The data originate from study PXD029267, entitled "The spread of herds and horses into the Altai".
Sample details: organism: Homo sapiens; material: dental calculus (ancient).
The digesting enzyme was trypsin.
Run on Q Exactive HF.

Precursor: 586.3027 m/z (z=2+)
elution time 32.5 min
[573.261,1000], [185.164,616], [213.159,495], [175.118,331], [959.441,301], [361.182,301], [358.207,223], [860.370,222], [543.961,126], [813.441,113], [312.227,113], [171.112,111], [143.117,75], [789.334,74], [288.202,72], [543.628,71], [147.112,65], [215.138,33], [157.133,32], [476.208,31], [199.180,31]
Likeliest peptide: LVVATDPDADR
Reliability: 99%
Next best: n/a
Mods: none; Monoisotopic mass: 1170.5881 Da; Error: +2.4 ppm; Matched intensity: 83%; Bonds covered: 7 of 10; Order not shown by the fragments: L1-V2, T5-D6, A9-D10
Explained peaks: {"internal VA-CO": 143.12, "internal VA": 171.11, "y1": 175.12, "a2": 185.16, "b2": 213.16, "b3": 312.23, "y3": 361.18, "y4": 476.21, "y5": 573.26, "y7": 789.33, "y8": 860.37, "y9": 959.44}